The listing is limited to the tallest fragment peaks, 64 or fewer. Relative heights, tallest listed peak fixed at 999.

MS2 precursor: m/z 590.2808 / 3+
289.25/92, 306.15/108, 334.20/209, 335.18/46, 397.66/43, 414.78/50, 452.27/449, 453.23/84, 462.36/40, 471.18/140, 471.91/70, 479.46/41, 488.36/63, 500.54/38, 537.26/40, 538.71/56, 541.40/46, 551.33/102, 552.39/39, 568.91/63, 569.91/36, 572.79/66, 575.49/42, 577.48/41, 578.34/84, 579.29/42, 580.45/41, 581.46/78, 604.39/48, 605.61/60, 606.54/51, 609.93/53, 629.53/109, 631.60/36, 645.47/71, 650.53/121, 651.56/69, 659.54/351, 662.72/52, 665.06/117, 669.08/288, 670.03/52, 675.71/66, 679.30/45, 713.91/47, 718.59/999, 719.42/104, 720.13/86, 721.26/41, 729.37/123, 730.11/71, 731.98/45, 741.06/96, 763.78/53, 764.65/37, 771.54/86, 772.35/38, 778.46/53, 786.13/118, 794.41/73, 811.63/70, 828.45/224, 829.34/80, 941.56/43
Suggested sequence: THFNDGGVFDQVYGGR 99%
Modified residues: none
Mass error: +13.6 ppm
Matched intensity: 35%
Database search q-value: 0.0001
Fragment assignments: 289.25 -> y3; 452.27 -> y4; 551.33 -> y5; 794.41 -> y7; 941.56 -> y8; 471.18 -> y8^2+; 729.37 -> b7; 828.45 -> b8; 414.78 -> b8^2+; 488.36 -> b9^2+; 609.93 -> b11^2+; 659.54 -> b12^2+; 741.06 -> b13^2+; 650.53 -> b12-H2O^2+; 453.23 -> y4 M+1; 552.39 -> y5 M+1; 829.34 -> b8 M+1

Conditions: The sample: organism: Azotobacter chroococcum; strain: NCIMB 8003; material: cells. The peptides result from digestion with trypsin. Spectra were recorded on Orbitrap Fusion using CID fragmentation. MS2 resolution: low (0.5 m/z tolerance).